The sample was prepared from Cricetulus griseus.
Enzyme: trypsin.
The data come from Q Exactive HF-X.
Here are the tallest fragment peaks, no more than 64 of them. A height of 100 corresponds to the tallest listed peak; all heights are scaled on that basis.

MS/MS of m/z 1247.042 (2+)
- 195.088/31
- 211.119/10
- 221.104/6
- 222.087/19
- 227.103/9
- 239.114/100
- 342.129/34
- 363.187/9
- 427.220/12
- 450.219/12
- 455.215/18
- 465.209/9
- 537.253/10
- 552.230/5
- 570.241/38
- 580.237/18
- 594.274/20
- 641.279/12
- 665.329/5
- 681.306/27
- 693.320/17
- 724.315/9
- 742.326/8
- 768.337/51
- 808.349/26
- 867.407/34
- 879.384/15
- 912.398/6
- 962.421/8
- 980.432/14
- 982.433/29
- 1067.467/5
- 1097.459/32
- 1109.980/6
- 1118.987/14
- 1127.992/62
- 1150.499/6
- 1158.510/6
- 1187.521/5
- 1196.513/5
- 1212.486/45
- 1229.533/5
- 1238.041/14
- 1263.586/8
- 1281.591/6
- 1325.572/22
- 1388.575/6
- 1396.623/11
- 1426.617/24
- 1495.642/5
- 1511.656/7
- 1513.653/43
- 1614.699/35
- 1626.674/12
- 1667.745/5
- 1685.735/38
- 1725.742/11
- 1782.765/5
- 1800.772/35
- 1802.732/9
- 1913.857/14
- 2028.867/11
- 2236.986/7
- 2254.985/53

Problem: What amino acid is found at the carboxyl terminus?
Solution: K, lysine.

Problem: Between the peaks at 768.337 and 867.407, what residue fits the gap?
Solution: Observed 99.070, residue mass 99.068, matched to valine (V).

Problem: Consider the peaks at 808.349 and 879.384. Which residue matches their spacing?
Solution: Spacing 71.035 -> alanine (A), residue mass 71.037.

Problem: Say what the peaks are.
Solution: 211.12: a2 | 221.10: b2-H2O | 227.10: int(PE) | 239.11: b2 | 342.13: int(PED) | 363.19: y3 | 450.22: y4 | 455.22: int(PEDI) | 465.21: b4 | 537.25: y5 | 570.24: int(PEDIN[+0.9840]) | 580.24: b5 | 594.27: y6 | 641.28: int(PEDIN[+0.9840]A) | 665.33: a6 | 681.31: y7 | 693.32: b6 | 768.34: y8 | 808.35: b7 | 867.41: y9 | 879.38: b8 | 962.42: b9-H2O | 980.43: b9 | 982.43: y10 | 1067.47: b10 | 1097.46: y11 | 1118.99: y22-H2O^2 | 1127.99: y22^2 | 1150.50: b11-H2O | 1187.52: y23-H2O^2 | 1196.51: y23^2 | 1212.49: y12 | 1238.04: p-H2O^2 | 1263.59: b12-H2O | 1281.59: b12 | 1325.57: y13 | 1396.62: b13 | 1426.62: y14 | 1495.64: y15-H2O | 1511.66: b14 | 1513.65: y15 | 1614.70: y16 | 1626.67: b15 | 1685.74: y17 | 1725.74: b16 | 1782.77: y18-H2O | 1800.77: y18 | 1913.86: y19 | 2028.87: y20 | 2254.99: y22

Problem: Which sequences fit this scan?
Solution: THPEDIN[+0.9840]ATSTIDDDVSSGSSSEK
P(correct): 0.99
Other possibilities: none in contention

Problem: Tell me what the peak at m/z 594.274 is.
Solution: m/z 594.274: y6, the last 6 residues (GSSSEK), charge 1+.